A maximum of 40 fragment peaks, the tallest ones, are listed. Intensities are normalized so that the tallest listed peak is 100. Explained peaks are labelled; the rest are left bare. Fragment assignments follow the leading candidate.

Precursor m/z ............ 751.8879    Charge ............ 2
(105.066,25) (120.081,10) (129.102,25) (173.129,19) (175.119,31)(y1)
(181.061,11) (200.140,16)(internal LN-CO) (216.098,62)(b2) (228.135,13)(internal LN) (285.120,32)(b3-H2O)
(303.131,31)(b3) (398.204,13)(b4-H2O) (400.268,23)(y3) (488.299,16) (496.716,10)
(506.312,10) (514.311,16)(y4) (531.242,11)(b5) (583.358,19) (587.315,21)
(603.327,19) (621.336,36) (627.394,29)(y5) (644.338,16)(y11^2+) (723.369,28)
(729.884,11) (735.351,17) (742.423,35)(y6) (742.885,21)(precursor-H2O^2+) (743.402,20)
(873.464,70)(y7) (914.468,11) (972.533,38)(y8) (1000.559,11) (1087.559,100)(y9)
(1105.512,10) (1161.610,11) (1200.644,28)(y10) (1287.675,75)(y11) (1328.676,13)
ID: SQSIDVMDLNPKR
Probability correct: 99%
Molecular formula: C62H107N19O22S; Theoretical neutral mass: 1501.7559 Da; Precursor error: +3.6 ppm; Share of listed intensity explained: 65%; Cleavages seen: 10 of 12; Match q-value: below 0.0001; Taxon: Methanococcus maripaludis

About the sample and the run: Organisms in this study: Nitratidesulfovibrio vulgaris str. Hildenborough and Methanococcus maripaludis S2. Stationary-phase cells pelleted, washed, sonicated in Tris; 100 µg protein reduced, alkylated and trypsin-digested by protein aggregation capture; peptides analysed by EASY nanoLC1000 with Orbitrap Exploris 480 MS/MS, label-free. The sample: treatment: monoculture; material: whole cells; medium: CCMA medium, anaerobic, 37 °C; time: stationary phase. Proteolysis was carried out with trypsin. Mass spectrometer Orbitrap Exploris 480, fragmentation HCD.